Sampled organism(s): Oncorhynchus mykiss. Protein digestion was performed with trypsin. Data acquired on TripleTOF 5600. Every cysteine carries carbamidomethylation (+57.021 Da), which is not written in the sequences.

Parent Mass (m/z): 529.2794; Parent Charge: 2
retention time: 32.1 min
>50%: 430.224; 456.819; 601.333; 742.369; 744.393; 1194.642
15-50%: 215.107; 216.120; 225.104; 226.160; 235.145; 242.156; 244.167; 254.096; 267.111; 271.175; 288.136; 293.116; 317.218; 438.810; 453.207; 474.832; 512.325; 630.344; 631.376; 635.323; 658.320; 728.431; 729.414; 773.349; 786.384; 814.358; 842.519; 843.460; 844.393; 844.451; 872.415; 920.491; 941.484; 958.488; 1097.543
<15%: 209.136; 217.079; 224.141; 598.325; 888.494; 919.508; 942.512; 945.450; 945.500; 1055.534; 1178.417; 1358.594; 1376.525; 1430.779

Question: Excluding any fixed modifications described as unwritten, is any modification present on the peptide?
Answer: None to report.

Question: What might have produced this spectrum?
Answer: VDVNSLPADK
Confidence: 0.99

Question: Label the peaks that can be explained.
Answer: 430.224 -> y4+, 630.344 -> y6+, 744.393 -> y7+, 843.460 -> y8+, 958.488 -> y9+, 215.107 -> b2+